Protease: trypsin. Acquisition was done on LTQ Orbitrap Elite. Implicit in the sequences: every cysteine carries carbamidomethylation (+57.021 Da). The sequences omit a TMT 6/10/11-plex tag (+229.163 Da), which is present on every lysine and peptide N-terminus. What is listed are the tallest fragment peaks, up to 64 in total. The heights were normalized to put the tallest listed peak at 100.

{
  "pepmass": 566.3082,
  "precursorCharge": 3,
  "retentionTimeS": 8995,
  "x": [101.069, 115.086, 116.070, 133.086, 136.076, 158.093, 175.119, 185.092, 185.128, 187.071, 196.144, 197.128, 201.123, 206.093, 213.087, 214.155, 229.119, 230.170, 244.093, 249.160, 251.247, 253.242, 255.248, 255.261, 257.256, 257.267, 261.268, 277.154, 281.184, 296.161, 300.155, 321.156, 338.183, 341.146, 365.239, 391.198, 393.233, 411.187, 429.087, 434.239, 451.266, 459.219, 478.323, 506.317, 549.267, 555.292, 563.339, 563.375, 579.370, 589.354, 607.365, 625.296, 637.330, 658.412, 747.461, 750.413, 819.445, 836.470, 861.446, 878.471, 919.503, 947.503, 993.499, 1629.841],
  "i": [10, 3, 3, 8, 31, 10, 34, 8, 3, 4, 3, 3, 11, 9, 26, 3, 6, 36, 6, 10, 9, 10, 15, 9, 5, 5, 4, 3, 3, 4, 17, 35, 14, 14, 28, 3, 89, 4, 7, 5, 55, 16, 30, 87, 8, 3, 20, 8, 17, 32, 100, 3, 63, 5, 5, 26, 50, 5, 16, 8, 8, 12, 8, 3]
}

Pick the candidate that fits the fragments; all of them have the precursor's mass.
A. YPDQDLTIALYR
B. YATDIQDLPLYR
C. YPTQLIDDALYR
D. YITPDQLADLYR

Which one? D, YITPDQLADLYR. Ion matches (b and y): 4 for A, 4 for B, 5 for C and 12 for D.

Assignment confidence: 99%
Ion assignments: 101.069 -> Q immonium, 136.076 -> Y immonium, 158.093 -> y1-17, 175.119 -> y1, 185.092 -> int(PD-28), 185.128 -> int(LA), 187.071 -> int(AD), 201.123 -> int(DL-28), 213.087 -> int(PD), 229.119 -> int(DL), 230.170 -> tag ion, 244.093 -> int(DQ), 249.160 -> int(LY-28), 277.154 -> int(LY), 300.155 -> int(LAD), 321.156 -> y2-17, 338.183 -> y2, 341.146 -> int(PDQ), 365.239 -> a1, 393.233 -> b1, 434.239 -> y3-17, 451.266 -> y3, 478.323 -> a2, 506.317 -> b2, 549.267 -> y4-17, 579.370 -> a3, 589.354 -> b3-18, 607.365 -> b3, 637.330 -> y5, 750.413 -> y6, 819.445 -> b5, 861.446 -> y7-17, 878.471 -> y7, 919.503 -> a6, 947.503 -> b6, 993.499 -> y8